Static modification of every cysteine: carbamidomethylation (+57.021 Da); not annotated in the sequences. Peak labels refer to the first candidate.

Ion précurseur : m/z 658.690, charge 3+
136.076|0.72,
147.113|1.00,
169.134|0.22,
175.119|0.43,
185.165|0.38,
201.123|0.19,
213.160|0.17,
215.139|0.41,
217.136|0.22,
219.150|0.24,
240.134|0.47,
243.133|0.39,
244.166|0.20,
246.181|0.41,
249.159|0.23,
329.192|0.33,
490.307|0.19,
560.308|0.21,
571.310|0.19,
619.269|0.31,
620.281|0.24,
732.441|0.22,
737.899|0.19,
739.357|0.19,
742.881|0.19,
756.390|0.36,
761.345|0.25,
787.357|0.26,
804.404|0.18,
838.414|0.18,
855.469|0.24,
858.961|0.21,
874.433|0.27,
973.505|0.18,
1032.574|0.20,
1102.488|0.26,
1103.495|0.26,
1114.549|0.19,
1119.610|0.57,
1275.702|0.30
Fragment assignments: 147.113 -> y1, 246.181 -> y2, 490.307 -> y4, 732.441 -> y6, 1032.574 -> y9, 1119.610 -> y10, 560.308 -> y10++, 1275.702 -> y12, 737.899 -> y14++, 858.961 -> y16++, 571.310 -> b5, 756.390 -> b7, 855.469 -> b8, 1114.549 -> b11, 742.881 -> b14++, 240.134 -> b2-H2O, 739.357 -> b7-NH3, 185.165 -> internal LV-CO, 213.160 -> internal LV, 215.139 -> internal EL-CO, 243.133 -> internal EL
Rank 1: KELEAQGVSGDKLEMLVK
Confidence: almost certain, 99%
Could also be: -
PTMs: none; Molecular formula: C85H148N22O29S; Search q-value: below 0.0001; Taxon: Echinococcus multilocularis; Neutral mass: 1973.048 Da; Residues whose order the peaks leave open: K1-E2, L3-E4, G10-D11, L13-E14, M15-L16

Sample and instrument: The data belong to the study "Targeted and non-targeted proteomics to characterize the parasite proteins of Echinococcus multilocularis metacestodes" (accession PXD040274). Organism of origin: Echinococcus multilocularis. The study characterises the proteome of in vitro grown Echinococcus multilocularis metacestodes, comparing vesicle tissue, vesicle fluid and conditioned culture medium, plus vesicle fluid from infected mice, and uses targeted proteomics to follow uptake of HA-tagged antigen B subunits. Conditions of this sample: material: metacestode vesicle tissue; method: nanoLC C18, Q Exactive, data-dependent label-free. The digesting enzyme was trypsin. Fragmentation was done with HCD.